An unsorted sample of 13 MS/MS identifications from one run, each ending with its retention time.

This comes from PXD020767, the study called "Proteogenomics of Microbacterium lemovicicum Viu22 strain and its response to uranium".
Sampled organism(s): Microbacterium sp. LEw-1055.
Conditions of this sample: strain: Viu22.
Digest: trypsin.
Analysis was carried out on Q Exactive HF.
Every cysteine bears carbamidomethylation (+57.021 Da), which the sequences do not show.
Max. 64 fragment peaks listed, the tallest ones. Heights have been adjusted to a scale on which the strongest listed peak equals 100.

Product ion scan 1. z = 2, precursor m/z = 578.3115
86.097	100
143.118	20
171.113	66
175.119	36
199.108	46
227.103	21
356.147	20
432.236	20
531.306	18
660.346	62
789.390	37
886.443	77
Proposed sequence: IGVPEEVAWR
Reliability: high
Fragment assignments:
ion	m/z
Imm-L/I	86.097
a2	143.118
b2	171.113
y1	175.119
internal-PE-CO	199.108
internal-PE	227.103
internal-PEE	356.147
y3	432.236
y4	531.306
y5	660.346
y6	789.390
y7	886.443
tR = 73.1 min

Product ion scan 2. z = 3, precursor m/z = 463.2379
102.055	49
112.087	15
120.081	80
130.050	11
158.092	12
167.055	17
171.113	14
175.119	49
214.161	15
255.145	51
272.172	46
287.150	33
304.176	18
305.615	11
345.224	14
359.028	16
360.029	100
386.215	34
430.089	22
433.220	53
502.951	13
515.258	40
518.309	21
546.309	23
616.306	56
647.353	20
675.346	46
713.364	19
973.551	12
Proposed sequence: FRELEPTENPR
Reliability: high
Fragment assignments:
ion	m/z
Imm-E	102.055
Imm-R-NH3	112.087
Imm-F	120.081
y1-NH3	158.092
y1	175.119
y2-NH3	255.145
y2	272.172
b2-NH3	287.150
b2	304.176
y3	386.215
b3	433.220
y4	515.258
a4	518.309
b4	546.309
y5	616.306
a5	647.353
b5	675.346
y6	713.364
tR = 34.1 min

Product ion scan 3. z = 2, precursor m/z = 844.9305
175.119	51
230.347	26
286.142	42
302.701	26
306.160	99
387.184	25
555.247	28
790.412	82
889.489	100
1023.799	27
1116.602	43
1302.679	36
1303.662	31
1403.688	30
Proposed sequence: DGLTGENLVELLEMR
Reliability: high
Fragment assignments:
ion	m/z
y1	175.119
b3	286.142
y2	306.160
b4	387.184
b6-H2O	555.247
y6	790.412
y7	889.489
y9	1116.602
y11	1302.679
tR = 129.6 min

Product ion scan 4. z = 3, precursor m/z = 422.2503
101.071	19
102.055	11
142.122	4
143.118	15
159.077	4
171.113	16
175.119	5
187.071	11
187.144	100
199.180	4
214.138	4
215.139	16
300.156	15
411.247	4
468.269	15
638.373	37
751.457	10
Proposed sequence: TLLGEIGLGHVR
Reliability: high
Fragment assignments:
ion	m/z
Imm-E	102.055
internal-LG-CO	143.118
internal-GE-CO	159.077
internal-LG	171.113
y1	175.119
internal-GE	187.071
a2	187.144
b2	215.139
internal-LGE	300.156
y3	411.247
y4	468.269
y6	638.373
y7	751.457
tR = 76.3 min

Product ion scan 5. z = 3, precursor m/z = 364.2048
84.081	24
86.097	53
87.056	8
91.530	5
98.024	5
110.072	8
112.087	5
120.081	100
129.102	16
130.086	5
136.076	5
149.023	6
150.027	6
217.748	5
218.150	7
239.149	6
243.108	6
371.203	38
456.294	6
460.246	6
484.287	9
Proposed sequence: VRDLFNQAK
Reliability: high
Fragment assignments:
ion	m/z
Imm-K-NH3	84.081
Imm-L/I	86.097
Imm-N	87.056
Imm-R-NH3	112.087
b2-NH3++	120.081
y1-H2O	129.102
y1-NH3	130.086
y2	218.150
b2-NH3	239.149
internal-NQ	243.108
b3	371.203
a4	456.294
y4	460.246
b4	484.287
tR = 33.6 min

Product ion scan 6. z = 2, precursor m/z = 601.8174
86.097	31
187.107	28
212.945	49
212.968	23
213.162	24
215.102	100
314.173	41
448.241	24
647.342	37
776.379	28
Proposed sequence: VDVLEAQATEK
Reliability: high
Fragment assignments:
ion	m/z
Imm-L/I	86.097
a2	187.107
internal-VL	213.162
b2	215.102
b3	314.173
y4	448.241
y6	647.342
y7	776.379
tR = 43.6 min

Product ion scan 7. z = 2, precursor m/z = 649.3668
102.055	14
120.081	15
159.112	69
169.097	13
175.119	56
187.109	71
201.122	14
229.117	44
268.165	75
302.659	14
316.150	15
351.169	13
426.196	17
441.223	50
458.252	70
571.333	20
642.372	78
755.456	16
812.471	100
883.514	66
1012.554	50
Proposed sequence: VSVEAGIALPWR
Reliability: high
Fragment assignments:
ion	m/z
Imm-E	102.055
a2	159.112
b2-H2O	169.097
y1	175.119
b2	187.109
internal-VE-CO	201.122
internal-VE	229.117
b3-H2O	268.165
internal-SVE	316.150
y3-NH3	441.223
y3	458.252
y4	571.333
y5	642.372
y6	755.456
y7	812.471
y8	883.514
y9	1012.554
tR = 93.5 min

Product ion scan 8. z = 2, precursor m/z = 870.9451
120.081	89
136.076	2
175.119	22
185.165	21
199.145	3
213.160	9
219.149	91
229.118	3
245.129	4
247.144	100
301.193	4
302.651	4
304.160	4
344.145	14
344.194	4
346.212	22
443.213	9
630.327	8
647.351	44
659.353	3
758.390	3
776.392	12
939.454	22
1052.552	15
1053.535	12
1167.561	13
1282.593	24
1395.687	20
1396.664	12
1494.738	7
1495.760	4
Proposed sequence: FVVIDDLYEPFVER
Reliability: high
Fragment assignments:
ion	m/z
Imm-F	120.081
Imm-Y	136.076
y1	175.119
internal-VI-CO	185.165
internal-VV	199.145
internal-VI	213.160
a2	219.149
internal-ID	229.118
internal-PF	245.129
b2	247.144
y2	304.160
internal-IDD	344.145
internal-PFV	344.194
b3	346.212
internal-VIDD	443.213
y5-NH3	630.327
y5	647.351
y6-H2O	758.390
y6	776.392
y7	939.454
y8	1052.552
y9	1167.561
y10	1282.593
y11	1395.687
y12	1494.738
tR = 116.4 min

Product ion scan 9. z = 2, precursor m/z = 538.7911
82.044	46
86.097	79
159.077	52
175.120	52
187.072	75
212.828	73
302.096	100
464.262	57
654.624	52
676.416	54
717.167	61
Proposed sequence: DADVVLAFAR
Reliability: high
Fragment assignments:
ion	m/z
Imm-L/I	86.097
a2	159.077
y1	175.120
b2	187.072
b3	302.096
y4	464.262
y6	676.416
tR = 86.2 min

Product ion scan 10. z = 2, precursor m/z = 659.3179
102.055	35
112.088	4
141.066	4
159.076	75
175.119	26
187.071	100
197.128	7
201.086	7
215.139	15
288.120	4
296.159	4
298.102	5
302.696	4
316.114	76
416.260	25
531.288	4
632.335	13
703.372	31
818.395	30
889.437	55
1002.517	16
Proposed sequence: DAEIADATDQLR
Reliability: high
Fragment assignments:
ion	m/z
Imm-E	102.055
Imm-R-NH3	112.088
a2	159.076
y1	175.119
b2	187.071
internal-AE	201.086
a3	288.120
b3-H2O	298.102
b3	316.114
y3	416.260
y4	531.288
y5	632.335
y6	703.372
y7	818.395
y8	889.437
y9	1002.517
tR = 57.6 min

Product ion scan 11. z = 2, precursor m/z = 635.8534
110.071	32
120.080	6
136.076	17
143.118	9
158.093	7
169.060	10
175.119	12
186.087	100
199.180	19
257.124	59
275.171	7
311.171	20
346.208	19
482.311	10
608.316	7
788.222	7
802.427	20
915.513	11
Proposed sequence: ANAVLELDVAGAK
Reliability: high
Fragment assignments:
ion	m/z
a2	158.093
b2-NH3	169.060
b2	186.087
b3	257.124
y3	275.171
y4	346.208
y8	802.427
y9	915.513
tR = 70.6 min

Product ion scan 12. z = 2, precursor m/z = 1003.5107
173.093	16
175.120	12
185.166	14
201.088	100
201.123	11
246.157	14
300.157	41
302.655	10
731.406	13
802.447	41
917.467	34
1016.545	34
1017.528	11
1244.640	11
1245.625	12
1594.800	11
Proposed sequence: AEVISFDDLVDAGSIVEAR
Reliability: high
Fragment assignments:
ion	m/z
a2	173.093
y1	175.120
b2	201.088
internal-IS	201.123
y2	246.157
b3	300.157
y7	731.406
y8	802.447
y9	917.467
y10	1016.545
y12	1244.640
tR = 117.6 min

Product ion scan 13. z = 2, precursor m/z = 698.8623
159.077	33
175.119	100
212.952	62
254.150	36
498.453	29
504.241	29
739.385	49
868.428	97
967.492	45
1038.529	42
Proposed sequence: GTLSAVEAEQHVR
Reliability: high
Fragment assignments:
ion	m/z
b2	159.077
y1	175.119
b3-H2O	254.150
y6	739.385
y7	868.428
y8	967.492
y9	1038.529
tR = 38.6 min